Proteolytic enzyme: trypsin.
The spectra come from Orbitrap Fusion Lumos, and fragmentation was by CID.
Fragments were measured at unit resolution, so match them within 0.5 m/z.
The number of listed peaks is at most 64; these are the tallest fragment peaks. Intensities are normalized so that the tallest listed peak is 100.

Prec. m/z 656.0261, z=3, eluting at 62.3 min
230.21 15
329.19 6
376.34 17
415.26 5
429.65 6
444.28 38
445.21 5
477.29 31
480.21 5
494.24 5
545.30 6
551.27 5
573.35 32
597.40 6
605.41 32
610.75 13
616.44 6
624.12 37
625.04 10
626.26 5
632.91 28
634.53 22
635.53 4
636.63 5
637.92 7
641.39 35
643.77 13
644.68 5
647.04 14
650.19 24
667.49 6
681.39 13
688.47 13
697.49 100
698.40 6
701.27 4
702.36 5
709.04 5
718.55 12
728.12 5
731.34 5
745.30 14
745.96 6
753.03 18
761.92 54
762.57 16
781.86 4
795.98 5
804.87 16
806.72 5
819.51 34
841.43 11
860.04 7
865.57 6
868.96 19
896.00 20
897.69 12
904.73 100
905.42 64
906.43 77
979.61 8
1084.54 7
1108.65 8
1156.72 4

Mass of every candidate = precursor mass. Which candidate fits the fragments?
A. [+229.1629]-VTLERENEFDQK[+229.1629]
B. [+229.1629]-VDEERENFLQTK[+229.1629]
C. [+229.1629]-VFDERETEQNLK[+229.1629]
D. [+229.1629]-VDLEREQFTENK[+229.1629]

(B)
A count of matched b and y ions gives 4 for A, 22 for B, 9 for C and 7 for D.

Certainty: high
Explained peaks: 329.19 b1, 376.34 y1, 444.28 b2, 445.21 b2 iso1, 477.29 y2, 494.24 b6^2, 545.30 a3, 551.27 b7^2, 573.35 b3, 605.41 y3, 632.91 y8^2, 650.19 parent-H2O^3, 681.39 b9^2, 688.47 y9-H2O^2, 697.49 y9^2, 702.36 b4, 718.55 y4, 745.30 b10^2, 753.03 y10-H2O^2, 761.92 y10^2, 795.98 b11^2, 819.51 y11^2, 841.43 b5-NH3, 865.57 y5, 979.61 y6, 1084.54 b7-NH3, 1108.65 y7